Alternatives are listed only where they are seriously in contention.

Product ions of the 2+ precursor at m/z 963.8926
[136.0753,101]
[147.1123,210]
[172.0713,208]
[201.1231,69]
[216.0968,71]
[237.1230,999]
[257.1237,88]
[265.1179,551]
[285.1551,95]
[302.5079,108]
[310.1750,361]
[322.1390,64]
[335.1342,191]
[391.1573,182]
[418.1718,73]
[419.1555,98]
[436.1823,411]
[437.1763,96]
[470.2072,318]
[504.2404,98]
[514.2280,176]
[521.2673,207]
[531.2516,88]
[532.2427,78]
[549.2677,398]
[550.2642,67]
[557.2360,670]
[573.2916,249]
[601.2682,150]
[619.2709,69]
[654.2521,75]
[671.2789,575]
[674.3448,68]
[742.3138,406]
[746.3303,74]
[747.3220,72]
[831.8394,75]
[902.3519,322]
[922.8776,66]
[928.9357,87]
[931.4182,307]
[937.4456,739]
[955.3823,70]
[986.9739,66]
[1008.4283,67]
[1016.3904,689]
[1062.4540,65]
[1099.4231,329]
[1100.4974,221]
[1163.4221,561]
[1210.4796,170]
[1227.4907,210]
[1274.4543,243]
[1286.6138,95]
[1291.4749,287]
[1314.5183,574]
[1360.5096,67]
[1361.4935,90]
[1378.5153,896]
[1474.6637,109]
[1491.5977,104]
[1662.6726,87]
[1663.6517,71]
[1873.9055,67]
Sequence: TYGNLSQM[Oxidation]NC[Carbamidomethyl]ANSC[Carbamidomethyl]YK
Certainty: 99%
Could also be: -
Modified residues: oxidation on M8, carbamidomethylation on C10 and carbamidomethylation on C14; Share of listed intensity explained: 76%; Bonds covered: 14 of 15; Order taken from the database: T1-Y2
Peak identities:
[136.0753,101] "immonium Y"
[147.1123,210] "y1+"
[172.0713,208] "internal GN"
[201.1231,69] "internal LS"
[216.0968,71] "internal SQ"
[237.1230,999] "a2+"
[257.1237,88] "n/a"
[265.1179,551] "b2+"
[285.1551,95] "internal GNL"
[302.5079,108] "n/a"
[310.1750,361] "y2+"
[322.1390,64] "b3+"
[335.1342,191] "internal YGN"
[391.1573,182] "n/a"
[418.1718,73] "b4-H2O+"
[419.1555,98] "b4-NH3+"
[436.1823,411] "b4+"
[437.1763,96] "n/a"
[470.2072,318] "y3+"
[504.2404,98] "n/a"
[514.2280,176] "n/a"
[521.2673,207] "a5+"
[531.2516,88] "b5-H2O+"
[532.2427,78] "b5-NH3+"
[549.2677,398] "b5+"
[550.2642,67] "n/a"
[557.2360,670] "y4+"
[573.2916,249] "n/a"
[601.2682,150] "n/a"
[619.2709,69] "b6-NH3+"
[654.2521,75] "y5-NH3+"
[671.2789,575] "y5+"
[674.3448,68] "n/a"
[742.3138,406] "y6+"
[746.3303,74] "n/a"
[747.3220,72] "b7-NH3+"
[831.8394,75] "y14++"
[902.3519,322] "y7+"
[922.8776,66] "n/a"
[928.9357,87] "n/a"
[931.4182,307] "n/a"
[937.4456,739] "n/a"
[955.3823,70] "p-NH3++"
[986.9739,66] "n/a"
[1008.4283,67] "n/a"
[1016.3904,689] "y8+"
[1062.4540,65] "n/a"
[1099.4231,329] "y9-CH4SO+"
[1100.4974,221] "n/a"
[1163.4221,561] "y9+"
[1210.4796,170] "n/a"
[1227.4907,210] "y10-CH4SO+"
[1274.4543,243] "y10-NH3+"
[1286.6138,95] "n/a"
[1291.4749,287] "y10+"
[1314.5183,574] "y11-CH4SO+"
[1360.5096,67] "y11-H2O+"
[1361.4935,90] "y11-NH3+"
[1378.5153,896] "y11+"
[1474.6637,109] "n/a"
[1491.5977,104] "y12+"
[1662.6726,87] "y14+"
[1663.6517,71] "n/a"
[1873.9055,67] "n/a"

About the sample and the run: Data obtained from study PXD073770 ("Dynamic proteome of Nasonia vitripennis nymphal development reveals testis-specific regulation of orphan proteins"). Sample from Nasonia vitripennis. Protein digestion was performed with trypsin. Spectra from Q Exactive HF.